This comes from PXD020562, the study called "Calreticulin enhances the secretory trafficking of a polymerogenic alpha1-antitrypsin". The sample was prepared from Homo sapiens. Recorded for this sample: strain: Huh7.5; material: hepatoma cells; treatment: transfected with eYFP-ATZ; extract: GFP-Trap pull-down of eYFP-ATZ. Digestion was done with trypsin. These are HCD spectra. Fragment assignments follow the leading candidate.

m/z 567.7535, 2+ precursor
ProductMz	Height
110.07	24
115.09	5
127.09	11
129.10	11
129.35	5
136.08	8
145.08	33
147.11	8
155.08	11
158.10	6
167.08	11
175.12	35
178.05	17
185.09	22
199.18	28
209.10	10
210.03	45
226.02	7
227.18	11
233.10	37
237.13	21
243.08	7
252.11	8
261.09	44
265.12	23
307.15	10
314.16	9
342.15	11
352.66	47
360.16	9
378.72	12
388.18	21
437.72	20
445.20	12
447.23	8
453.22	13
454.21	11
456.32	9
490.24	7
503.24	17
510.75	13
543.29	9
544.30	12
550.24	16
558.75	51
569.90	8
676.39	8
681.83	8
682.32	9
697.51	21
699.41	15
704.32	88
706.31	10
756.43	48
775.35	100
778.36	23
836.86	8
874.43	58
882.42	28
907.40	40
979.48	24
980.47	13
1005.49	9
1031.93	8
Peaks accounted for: 175.12: y1, 453.22: y3, 704.32: y5, 352.66: y5++, 775.35: y6, 388.18: y6++, 874.43: y7, 437.72: y7++, 503.24: y8++, 261.09: b2, 360.16: b3, 158.10: y1-NH3, 243.08: b2-H2O, 342.15: b3-H2O, 233.10: a2, 558.75: precursor-H2O++, 209.10: AH internal, 252.11: HN internal, 110.07: imm H, 136.08: imm Y
First choice: EMVAHNYDR
Estimated probability: 99%
Mods: none
Mass error: +0.0 ppm
Intensity explained: 48%
Bond coverage: 6 of 8
Protein match: Microsomal triglyceride transfer protein large subunit (MTTP, P55157)
Protein's organism: Homo sapiens
Residues the ladder does not order: H5-N6, Y7-D8